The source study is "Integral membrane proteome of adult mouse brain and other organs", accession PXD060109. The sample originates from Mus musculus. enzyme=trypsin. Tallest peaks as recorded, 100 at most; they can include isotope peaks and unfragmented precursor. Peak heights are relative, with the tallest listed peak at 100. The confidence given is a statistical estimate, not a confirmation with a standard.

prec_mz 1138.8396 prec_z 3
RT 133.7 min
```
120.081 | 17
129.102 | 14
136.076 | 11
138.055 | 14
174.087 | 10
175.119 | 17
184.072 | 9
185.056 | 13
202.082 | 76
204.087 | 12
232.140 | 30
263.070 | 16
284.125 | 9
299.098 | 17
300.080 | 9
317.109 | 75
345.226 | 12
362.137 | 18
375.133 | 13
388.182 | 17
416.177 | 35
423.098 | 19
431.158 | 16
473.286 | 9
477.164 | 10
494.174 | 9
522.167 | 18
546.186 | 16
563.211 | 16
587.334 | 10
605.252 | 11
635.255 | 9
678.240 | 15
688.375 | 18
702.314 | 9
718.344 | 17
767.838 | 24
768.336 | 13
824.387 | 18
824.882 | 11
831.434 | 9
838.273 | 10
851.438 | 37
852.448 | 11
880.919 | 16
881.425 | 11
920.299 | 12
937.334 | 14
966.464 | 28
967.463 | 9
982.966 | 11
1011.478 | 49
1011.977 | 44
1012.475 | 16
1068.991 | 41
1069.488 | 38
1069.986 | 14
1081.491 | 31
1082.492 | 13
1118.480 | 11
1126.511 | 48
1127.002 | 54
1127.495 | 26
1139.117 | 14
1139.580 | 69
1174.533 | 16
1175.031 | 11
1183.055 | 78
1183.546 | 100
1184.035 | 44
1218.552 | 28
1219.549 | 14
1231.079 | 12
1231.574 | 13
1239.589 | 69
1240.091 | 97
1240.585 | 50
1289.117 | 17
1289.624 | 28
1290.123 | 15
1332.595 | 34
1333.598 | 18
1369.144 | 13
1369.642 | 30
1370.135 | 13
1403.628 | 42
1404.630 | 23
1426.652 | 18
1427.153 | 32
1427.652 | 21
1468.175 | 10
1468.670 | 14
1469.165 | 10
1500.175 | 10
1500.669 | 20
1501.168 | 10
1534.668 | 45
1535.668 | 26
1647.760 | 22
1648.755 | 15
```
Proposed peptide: NSDVM(ox)DC(cam)VILDDGGFLLMANHDDYTNQIGR - 0.99
Modifications: oxidation on M5 and carbamidomethylation on C7 | Elemental formula: C142H220N40O52S3 | Calculated mass: 3413.4962 Da | Error: +0.2 ppm | Cleavages seen: 27 of 29 | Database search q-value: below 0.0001 | Protein match: Voltage-dependent calcium channel subunit alpha-2/delta-1 (Cacna2d1, O08532)
Peaks accounted for: 1183.546 = y21++ isotope | 1240.091 = y22++ isotope | 1183.055 = y21++ | 202.082 = b2 | 317.109 = b3 | 1239.589 = y22++ | 1127.002 = y20++ isotope | 1240.585 = y22++ 2nd isotope | 1011.478 = y18++ | 1126.511 = y20++ | 1534.668 = y13 | 1011.977 = y18++ isotope | 1403.628 = y12 | 1068.991 = y19++ | 1069.488 = y19++ isotope | 851.438 = y7 | 416.177 = b4 | 1332.595 = y11 | 1427.153 = y25++ isotope | 1081.491 = y9 | 1369.642 = y24++ isotope | 232.140 = y2 | 1218.552 = y10 | 1289.624 = y23++ isotope | 966.464 = y8 | 1535.668 = y13 isotope | 1127.495 = y20++ 2nd isotope | 767.838 = y13++ | 1404.630 = y12 isotope | 1647.760 = y14 | 1427.652 = y25++ 2nd isotope | 1500.669 = y26++ isotope | 423.098 = internal-M(ox)DC(cam) | 362.137 = internal-DVM(ox) | 1426.652 = y25++ | 1333.598 = y11 isotope | 522.167 = internal-VM(ox)DC(cam) | 688.375 = y6 | 824.387 = y14++ | 1289.117 = y23++ | 175.119 = y1 | 120.081 = Imm-F | 299.098 = b3-H2O | 388.182 = a4 | 1174.533 = y21-NH3++ | 1012.475 = y18++ 2nd isotope | 563.211 = b5 | 546.186 = b5-NH3 | 263.070 = internal-M(ox)D | 880.919 = y15++ | 1290.123 = y23++ 2nd isotope | 1648.755 = y14 isotope | 678.240 = b6 | 1468.670 = y26-CH4SO++ isotope | 937.334 = b8 | 1069.986 = y19++ 2nd isotope | 1219.549 = y10 isotope | 768.336 = y13++ isotope | 185.056 = b2-NH3 | 1370.135 = y24++ 2nd isotope | 1082.492 = y9 isotope | 1369.144 = y24++ | 1231.574 = y22-NH3++ isotope | 375.133 = internal-DC(cam)V | 1231.079 = y22-NH3++ | 345.226 = y3 | 920.299 = b8-NH3 | 1175.031 = y21-NH3++ isotope | 824.882 = y14++ isotope | 881.425 = y15++ isotope | 982.966 = y17++ | 136.076 = Imm-Y | 852.448 = y7 isotope | 477.164 = internal-DVM(ox)D | 1500.175 = y26++ | 838.273 = b7 | 1501.168 = y26++ 2nd isotope | 1469.165 = y26-CH4SO++ 2nd isotope | 174.087 = a2 | 587.334 = y5 | 1468.175 = y26-CH4SO++ | 184.072 = b2-H2O | 473.286 = y4 | 967.463 = y8 isotope | 300.080 = b3-NH3 | 702.314 = y12++